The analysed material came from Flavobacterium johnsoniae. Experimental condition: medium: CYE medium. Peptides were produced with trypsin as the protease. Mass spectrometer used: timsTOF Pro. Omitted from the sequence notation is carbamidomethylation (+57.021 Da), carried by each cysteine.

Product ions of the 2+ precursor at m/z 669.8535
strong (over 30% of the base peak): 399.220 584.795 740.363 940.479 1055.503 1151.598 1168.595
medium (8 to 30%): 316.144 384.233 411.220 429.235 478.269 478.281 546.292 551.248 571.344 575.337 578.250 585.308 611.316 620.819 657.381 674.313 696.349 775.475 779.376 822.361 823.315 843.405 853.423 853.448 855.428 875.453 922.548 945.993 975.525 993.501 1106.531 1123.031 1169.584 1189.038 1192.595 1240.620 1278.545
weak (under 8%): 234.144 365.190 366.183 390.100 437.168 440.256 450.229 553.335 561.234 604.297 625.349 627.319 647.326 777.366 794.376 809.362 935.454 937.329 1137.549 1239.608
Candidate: VALDSLDFLMSK
Match confidence: very strong, 99%
PTMs: none
Elemental formula: C60H99N13O19S
Calculated monoisotopic mass: 1337.6901 Da
Intensity explained: 49%
Cleavages seen: 11 of 11
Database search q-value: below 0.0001
Observed mass: 1337.692 Da
Matched peaks:
1055.503 → y9
740.363 → y6
940.479 → y8
584.795 → y10²⁺
399.220 → b4
1168.595 → y10
853.448 → y7
478.269 → y4
611.316 → y11-H2O²⁺
696.349 → b7-H2O
1192.595 → b11
429.235 → int. LDSL
234.144 → y2
365.190 → y3
1239.608 → y11
625.349 → y5